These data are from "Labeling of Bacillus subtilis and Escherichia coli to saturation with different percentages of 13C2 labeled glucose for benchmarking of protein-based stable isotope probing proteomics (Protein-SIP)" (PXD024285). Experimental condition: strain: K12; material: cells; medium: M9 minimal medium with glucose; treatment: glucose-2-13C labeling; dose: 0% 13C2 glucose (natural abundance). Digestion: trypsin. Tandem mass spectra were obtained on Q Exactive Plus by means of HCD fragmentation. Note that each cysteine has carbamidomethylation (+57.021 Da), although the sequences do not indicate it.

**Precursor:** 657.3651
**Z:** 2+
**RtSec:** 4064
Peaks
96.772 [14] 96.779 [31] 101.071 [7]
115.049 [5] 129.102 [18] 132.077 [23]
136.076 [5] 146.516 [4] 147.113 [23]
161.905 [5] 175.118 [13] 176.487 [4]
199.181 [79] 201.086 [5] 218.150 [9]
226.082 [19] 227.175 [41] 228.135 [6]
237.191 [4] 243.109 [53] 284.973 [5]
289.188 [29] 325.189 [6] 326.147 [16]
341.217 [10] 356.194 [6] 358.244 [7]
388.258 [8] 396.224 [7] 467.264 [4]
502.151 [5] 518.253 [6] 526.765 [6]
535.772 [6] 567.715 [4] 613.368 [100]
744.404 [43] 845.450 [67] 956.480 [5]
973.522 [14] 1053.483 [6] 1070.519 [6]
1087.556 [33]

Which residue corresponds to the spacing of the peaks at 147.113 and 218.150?
The gap is 71.037, which matches alanine (A), residue mass 71.037.

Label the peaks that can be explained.
147.11 -> y1 +K, 218.15 -> y2 +A, 289.19 -> y3 +A, 388.26 -> y4 +V, 613.37 -> y6 +PQ, 744.40 -> y7 +M, 845.45 -> y8 +T, 973.52 -> y9 +Q, 1087.56 -> y10 +N, 227.18 -> b2 +IL, 341.22 -> b3 +N, 129.10 -> y1-H2O, 956.48 -> y9-NH3, 1070.52 -> y10-NH3, 535.77 -> y10-NH3^2+, 199.18 -> a2, 228.14 -> int. LN, 243.11 -> int. NQ, 325.19 -> int. PQV, 356.19 -> int. LNQ, 396.22 -> int. PQVA, 467.26 -> int. PQVAA, 101.07 -> Q immonium

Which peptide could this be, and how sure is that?
ILNQTMPQVAAK
Confidence in the match: 0.99
Competing matches: none

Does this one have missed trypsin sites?
It has none.

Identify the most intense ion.
At m/z 613.368: y6, corresponding to the last 6 residues (PQVAAK), charge 1+.

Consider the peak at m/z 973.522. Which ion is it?
Peak m/z 973.522 -> y9: the last 9 residues (QTMPQVAAK), charge 1+.